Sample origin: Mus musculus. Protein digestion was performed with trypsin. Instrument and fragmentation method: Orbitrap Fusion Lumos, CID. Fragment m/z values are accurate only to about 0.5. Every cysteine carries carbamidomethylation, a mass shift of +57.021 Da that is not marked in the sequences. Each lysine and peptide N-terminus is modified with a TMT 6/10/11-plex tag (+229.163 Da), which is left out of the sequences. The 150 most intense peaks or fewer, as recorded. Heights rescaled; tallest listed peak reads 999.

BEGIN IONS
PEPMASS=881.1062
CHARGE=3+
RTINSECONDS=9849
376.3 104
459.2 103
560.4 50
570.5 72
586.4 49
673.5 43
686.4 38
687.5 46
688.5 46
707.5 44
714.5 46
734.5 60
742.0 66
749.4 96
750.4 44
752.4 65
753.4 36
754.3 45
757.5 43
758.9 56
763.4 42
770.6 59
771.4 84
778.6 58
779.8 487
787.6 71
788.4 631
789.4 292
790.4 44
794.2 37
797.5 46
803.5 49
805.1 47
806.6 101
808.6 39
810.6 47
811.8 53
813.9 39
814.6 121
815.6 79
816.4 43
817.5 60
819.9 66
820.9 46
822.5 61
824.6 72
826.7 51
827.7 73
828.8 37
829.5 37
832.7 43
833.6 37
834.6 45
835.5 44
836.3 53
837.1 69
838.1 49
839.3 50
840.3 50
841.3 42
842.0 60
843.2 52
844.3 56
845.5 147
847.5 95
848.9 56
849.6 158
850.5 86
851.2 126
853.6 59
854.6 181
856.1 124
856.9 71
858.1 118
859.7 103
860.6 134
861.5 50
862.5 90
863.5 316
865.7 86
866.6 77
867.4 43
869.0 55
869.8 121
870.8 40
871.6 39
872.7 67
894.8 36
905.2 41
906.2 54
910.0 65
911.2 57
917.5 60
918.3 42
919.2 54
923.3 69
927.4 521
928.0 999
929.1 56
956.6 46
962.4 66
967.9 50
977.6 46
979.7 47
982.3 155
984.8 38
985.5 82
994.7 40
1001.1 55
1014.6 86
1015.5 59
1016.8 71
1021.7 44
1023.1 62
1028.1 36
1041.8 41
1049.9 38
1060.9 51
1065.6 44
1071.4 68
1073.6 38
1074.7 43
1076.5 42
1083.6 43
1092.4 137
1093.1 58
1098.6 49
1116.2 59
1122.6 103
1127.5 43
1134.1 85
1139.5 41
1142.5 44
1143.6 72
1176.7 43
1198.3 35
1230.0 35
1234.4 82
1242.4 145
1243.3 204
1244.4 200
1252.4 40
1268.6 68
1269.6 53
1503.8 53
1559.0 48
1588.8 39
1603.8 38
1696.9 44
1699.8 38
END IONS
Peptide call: NDTLDPELFVECTECGRK - secure
Mods: only the fixed ones | Formula: C106[13C]8H183N27[15N]2O38S2 | Error: +1.5 ppm | Backbone bonds with an ion: 11 of 17 | Protein's organism: Mus musculus
Peak identities: 788.4 (b(5)); 927.4 (y(13)²⁺); 789.4 (b(5) iso1); 1092.4 (y(16)²⁺); 814.6 (y(11)²⁺); 376.3 (y(1)); 1122.6 (y(7)-NH3); 459.2 (b(2)); 749.4 (y(4)); 1014.6 (b(7)); 771.4 (b(5)-NH3); 1268.6 (y(8)); 1015.5 (b(7) iso1); 1269.6 (y(8) iso1); 560.4 (b(3)); 979.7 (y(6)); 750.4 (y(4) iso1); 1127.5 (b(8)); 673.5 (b(4)); 1139.5 (y(7))